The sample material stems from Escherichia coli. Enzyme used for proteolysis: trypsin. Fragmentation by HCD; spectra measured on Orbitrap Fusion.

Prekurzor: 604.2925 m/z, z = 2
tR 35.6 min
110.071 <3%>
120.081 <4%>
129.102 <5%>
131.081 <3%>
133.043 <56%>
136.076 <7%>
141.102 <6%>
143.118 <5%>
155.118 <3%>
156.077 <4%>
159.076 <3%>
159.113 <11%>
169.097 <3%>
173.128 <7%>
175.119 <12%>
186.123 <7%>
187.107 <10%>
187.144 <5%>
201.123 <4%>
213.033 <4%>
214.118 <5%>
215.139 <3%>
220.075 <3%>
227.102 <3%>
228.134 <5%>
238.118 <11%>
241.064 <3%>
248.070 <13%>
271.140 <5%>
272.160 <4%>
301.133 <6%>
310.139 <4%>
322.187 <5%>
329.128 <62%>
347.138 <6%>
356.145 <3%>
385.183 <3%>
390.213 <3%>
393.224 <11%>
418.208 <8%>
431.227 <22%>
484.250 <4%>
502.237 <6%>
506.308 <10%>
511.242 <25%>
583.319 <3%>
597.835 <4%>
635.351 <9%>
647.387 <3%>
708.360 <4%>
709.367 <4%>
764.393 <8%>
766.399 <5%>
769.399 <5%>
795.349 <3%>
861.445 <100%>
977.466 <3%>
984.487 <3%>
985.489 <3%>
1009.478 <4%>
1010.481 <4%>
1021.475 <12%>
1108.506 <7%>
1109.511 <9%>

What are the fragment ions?
175.119 y1 +R
322.187 y2 +F
393.224 y3 +A
506.308 y4 +I
635.351 y5 +E
764.393 y6 +E
861.445 y7 +P
431.227 y7^2
1021.475 y8 +C[Carbamidomethyl]
511.242 y8^2
1108.506 y9 +S
187.107 b2 +VS
347.138 b3 +C[Carbamidomethyl]
502.237 y8-H2O^2
169.097 b2-H2O
329.128 b3-H2O
159.113 a2
220.075 int. SC[Carbamidomethyl]-CO
227.102 int. PE
248.070 int. SC[Carbamidomethyl]
356.145 int. PEE
120.081 immonium F
133.043 immonium C(cam)
1109.511 y9 M+1

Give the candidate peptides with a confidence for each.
{"VSC[Carbamidomethyl]PEEIAFR": 0.99}